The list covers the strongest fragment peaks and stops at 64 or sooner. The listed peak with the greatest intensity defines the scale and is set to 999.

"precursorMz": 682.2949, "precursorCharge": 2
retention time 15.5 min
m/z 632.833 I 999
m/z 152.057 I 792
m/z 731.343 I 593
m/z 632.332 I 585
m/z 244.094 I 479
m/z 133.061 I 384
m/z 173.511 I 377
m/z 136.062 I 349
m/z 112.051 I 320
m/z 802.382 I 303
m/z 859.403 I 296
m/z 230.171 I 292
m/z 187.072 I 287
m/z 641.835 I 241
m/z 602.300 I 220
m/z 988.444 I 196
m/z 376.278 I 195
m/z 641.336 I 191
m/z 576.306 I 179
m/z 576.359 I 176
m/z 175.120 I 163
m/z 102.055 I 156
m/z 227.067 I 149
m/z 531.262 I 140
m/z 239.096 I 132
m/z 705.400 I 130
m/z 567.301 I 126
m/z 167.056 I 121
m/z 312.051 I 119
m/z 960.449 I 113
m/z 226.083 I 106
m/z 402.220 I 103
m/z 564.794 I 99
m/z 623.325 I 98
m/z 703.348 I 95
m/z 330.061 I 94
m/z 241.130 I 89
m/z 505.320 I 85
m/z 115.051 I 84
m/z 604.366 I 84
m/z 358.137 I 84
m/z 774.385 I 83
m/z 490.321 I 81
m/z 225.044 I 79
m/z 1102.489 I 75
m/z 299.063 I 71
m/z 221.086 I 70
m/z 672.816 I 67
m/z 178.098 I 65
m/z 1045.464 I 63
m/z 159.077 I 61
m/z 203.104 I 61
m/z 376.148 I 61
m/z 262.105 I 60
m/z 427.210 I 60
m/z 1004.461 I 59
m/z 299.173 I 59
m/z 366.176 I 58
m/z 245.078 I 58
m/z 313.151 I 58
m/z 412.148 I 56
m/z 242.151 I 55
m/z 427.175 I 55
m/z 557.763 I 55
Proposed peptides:
- (tmt)-GDEAEAGEGGEN (near certain)
Calculated monoisotopic mass: 1362.5738 Da | Precursor error: +1.0 ppm | Intensity explained: 35% | Cleavages seen: 10 of 11 | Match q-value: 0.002 | Protein's organism: Homo sapiens | Peptide ends: one end was not made by the enzyme | Stretches of unproven order: G1-D2
Interpreted peaks:
m/z 632.833 I 999 (?)
m/z 152.057 I 792 (?)
m/z 731.343 I 593 (b5+)
m/z 632.332 I 585 (?)
m/z 244.094 I 479 (y2-H2O+)
m/z 133.061 I 384 (y1+)
m/z 173.511 I 377 (?)
m/z 136.062 I 349 (?)
m/z 112.051 I 320 (?)
m/z 802.382 I 303 (b6+)
m/z 859.403 I 296 (b7+)
m/z 230.171 I 292 (whole tag)
m/z 187.072 I 287 (?)
m/z 641.835 I 241 (?)
m/z 602.300 I 220 (b4+)
m/z 988.444 I 196 (b8+)
m/z 376.278 I 195 (?)
m/z 641.336 I 191 (?)
m/z 576.306 I 179 (?)
m/z 576.359 I 176 (?)
m/z 175.120 I 163 (?)
m/z 102.055 I 156 (imm(E))
m/z 227.067 I 149 (?)
m/z 531.262 I 140 (b3+)
m/z 239.096 I 132 (?)
m/z 705.400 I 130 (?)
m/z 567.301 I 126 (?)
m/z 167.056 I 121 (?)
m/z 312.051 I 119 (?)
m/z 960.449 I 113 (a8+)
m/z 226.083 I 106 (?)
m/z 402.220 I 103 (b2+)
m/z 564.794 I 99 (?)
m/z 623.325 I 98 (?)
m/z 703.348 I 95 (a5+)
m/z 330.061 I 94 (?)
m/z 241.130 I 89 (?)
m/z 505.320 I 85 (?)
m/z 115.051 I 84 (y1-H2O+)
m/z 604.366 I 84 (?)
m/z 358.137 I 84 (y4-H2O+)
m/z 774.385 I 83 (a6+)
m/z 490.321 I 81 (?)
m/z 225.044 I 79 (?)
m/z 1102.489 I 75 (b10+)
m/z 299.063 I 71 (?)
m/z 221.086 I 70 (?)
m/z 672.816 I 67 (?)
m/z 178.098 I 65 (?)
m/z 1045.464 I 63 (b9+)
m/z 159.077 I 61 (?)
m/z 203.104 I 61 (?)
m/z 376.148 I 61 (y4+)
m/z 262.105 I 60 (y2+)
m/z 427.210 I 60 (?)
m/z 1004.461 I 59 (?)
m/z 299.173 I 59 (?)
m/z 366.176 I 58 (?)
m/z 245.078 I 58 (y2-NH3+)
m/z 313.151 I 58 (?)
m/z 412.148 I 56 (?)
m/z 242.151 I 55 (?)
m/z 427.175 I 55 (?)
m/z 557.763 I 55 (?)

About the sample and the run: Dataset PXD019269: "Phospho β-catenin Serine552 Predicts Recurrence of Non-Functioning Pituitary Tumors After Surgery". Sample origin: Homo sapiens. Phosphoproteomic comparison of non-functioning pituitary neuroendocrine tumours grouped as non-invasive/non-recurrent, invasive and recurrent, aiming to find phosphorylation markers of recurrence after surgery. Tumour lysates were pooled per subgroup, TMT 4-plex labelled, combined, fractionated into 12 fractions and each fraction run in duplicate. SDS lysis of frozen tumour tissue, pooling per subgroup, trypsin digestion, TMT 4-plex labelling, basic pH RP fractionation into 12 fractions, TiO2 phosphopeptide enrichment; nanoLC-MS/MS on Orbitrap Fusion/Velos, HCD, data-dependent. For digestion, trypsin was used. Precursor fragmentation: HCD.